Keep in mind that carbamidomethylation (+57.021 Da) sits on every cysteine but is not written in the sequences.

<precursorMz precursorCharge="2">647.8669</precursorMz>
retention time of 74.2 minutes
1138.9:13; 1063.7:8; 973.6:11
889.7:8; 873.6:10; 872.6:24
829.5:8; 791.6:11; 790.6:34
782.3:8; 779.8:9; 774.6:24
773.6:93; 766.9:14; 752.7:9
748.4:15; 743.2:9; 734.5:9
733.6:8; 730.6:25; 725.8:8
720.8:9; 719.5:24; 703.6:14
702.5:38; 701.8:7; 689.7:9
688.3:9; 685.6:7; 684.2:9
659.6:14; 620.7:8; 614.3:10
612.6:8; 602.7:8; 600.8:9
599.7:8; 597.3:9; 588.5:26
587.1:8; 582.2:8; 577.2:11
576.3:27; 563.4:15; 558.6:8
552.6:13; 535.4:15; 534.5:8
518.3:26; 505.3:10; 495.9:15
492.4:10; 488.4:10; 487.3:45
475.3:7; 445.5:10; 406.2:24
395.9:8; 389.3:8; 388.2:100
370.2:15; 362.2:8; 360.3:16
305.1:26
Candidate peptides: {"[+27.9949]-YLTVAAIFRGR": 0.90}
Modified residues: formylation on the N-terminus; Theoretical neutral mass: 1293.7194 Da; Error: -0.1 ppm; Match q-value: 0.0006; Observed mass: 1293.719 Da
Annotated peaks: 388.2: y3+ | 535.4: y4+ | 719.5: y6+ | 360.3: y6++ | 790.6: y7+ | 395.9: y7++ | 445.5: y8++ | 495.9: y9++ | 305.1: b2+ | 406.2: b3+ | 505.3: b4+ | 576.3: b5+ | 1063.7: b9+ | 370.2: y3-H2O+ | 518.3: y4-NH3+ | 702.5: y6-NH3+ | 487.3: b4-H2O+ | 389.3: y3+ iso1 | 488.4: b4-H2O+ iso1 | 577.2: b5+ iso1 | 703.6: y6-NH3+ iso1 | 791.6: y7+ iso1

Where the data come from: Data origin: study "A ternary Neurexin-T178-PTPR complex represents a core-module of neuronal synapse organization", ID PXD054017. Species listed for the study: Mus musculus and Rattus norvegicus. Sample conditions: material: brain membrane fraction; treatment: affinity purification with anti-RTN4R; method: Orbitrap Elite, CID top10. Proteins were subjected to digestion with trypsin. Fragments were measured at unit resolution, so match them within 0.5 m/z.